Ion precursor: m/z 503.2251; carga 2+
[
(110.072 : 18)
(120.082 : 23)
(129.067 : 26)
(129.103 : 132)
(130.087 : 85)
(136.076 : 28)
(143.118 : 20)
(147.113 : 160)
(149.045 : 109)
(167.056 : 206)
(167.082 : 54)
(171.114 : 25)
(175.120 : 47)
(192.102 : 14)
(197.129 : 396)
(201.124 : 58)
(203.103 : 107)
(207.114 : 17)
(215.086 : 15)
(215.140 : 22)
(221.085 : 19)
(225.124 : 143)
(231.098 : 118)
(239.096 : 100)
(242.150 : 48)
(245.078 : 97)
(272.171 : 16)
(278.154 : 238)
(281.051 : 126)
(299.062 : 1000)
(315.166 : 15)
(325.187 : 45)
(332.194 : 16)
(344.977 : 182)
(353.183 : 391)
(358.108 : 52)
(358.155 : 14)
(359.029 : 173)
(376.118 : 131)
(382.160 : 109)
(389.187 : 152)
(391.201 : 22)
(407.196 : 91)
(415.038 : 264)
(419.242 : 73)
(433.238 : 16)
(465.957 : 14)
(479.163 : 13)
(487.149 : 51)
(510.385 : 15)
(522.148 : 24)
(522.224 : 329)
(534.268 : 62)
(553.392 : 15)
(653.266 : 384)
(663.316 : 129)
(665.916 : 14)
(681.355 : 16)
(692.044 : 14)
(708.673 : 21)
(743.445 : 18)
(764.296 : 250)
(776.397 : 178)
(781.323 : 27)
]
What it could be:
#1 (-17.03)-QLQMDEMK - firm
Mods: cyclisation to pyroglutamate on the N-terminus
Chemical formula: C41H68N10O15S2
Calculated monoisotopic mass: 1004.4307 Da
Mass error: +4.9 ppm
Matched intensity: 48%
Protein match: Optineurin (OPTN, Q96CV9)
Organism: Homo sapiens
Neutral mass: 1004.436 Da
Order taken from the database: Q1-L2
Peak labels:
129.103: y1-18
130.087: y1-17
147.113: y1
197.129: a2
207.114: b2-18
225.124: b2
242.150: internal LQ
245.078: internal DE
278.154: y2
325.187: a3
353.183: b3
358.108: internal MDE-18
376.118: internal MDE
382.160: y6-18^2+
389.187: y3-18
407.196: y3
522.224: y4
653.266: y5
764.296: y6-17
781.323: y6

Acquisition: The sample under study is from Homo sapiens. The protease here was trypsin. The spectra were recorded with HCD fragmentation.